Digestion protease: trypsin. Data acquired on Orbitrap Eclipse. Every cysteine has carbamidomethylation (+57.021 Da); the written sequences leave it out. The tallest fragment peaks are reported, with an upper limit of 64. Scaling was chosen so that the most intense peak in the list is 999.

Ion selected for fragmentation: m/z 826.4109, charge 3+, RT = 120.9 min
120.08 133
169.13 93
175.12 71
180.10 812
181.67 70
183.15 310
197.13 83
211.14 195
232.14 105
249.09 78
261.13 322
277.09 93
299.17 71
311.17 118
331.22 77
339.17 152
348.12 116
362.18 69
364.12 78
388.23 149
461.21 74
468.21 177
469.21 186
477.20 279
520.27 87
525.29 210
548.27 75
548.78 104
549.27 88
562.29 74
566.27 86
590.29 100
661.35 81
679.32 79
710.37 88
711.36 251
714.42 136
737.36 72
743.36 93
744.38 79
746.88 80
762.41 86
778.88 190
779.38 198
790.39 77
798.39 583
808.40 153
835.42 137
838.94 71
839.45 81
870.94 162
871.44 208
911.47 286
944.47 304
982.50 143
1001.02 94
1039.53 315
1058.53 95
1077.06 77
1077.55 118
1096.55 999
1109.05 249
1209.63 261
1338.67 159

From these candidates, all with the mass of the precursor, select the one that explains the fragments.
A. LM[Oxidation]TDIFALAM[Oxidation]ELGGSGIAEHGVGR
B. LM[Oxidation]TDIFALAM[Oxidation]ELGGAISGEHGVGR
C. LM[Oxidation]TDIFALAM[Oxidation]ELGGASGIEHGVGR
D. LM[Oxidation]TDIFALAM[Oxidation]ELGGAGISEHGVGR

Option B.

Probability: 0.99
Fragment ions: y1 = 175.12, y2 = 232.14, y4 = 388.23, y5 = 525.29, y7 = 711.36, y8 = 798.39, y9 = 911.47, y10 = 982.50, y11 = 1039.53, y11^2 = 520.27, y12 = 1096.55, y12^2 = 548.78, y13 = 1209.63, y14 = 1338.67, y15^2 = 743.36, y16^2 = 778.88, y17^2 = 835.42, y18^2 = 870.94, y19^2 = 944.47, y20^2 = 1001.02, y21^2 = 1058.53, y22^2 = 1109.05, b2 = 261.13, b3 = 362.18, b4 = 477.20, b5 = 590.29, b6 = 737.36, b7 = 808.40, y16-64^2 = 746.88, y18-64^2 = 838.94, y22-64^2 = 1077.06, b2-64 = 197.13, b7-18 = 790.39, a5 = 562.29, int(M[Oxidation]T) = 249.09, int(M[Oxidation]E) = 277.09, int(LGGA) = 299.17, int(AM[Oxidation]E) = 348.12, int(M[Oxidation]TD) = 364.12, int(LAM[Oxidation]E) = 461.21, imm. F = 120.08, y16^2 isotope = 779.38, y18^2 isotope = 871.44, y22-64^2 isotope = 1077.55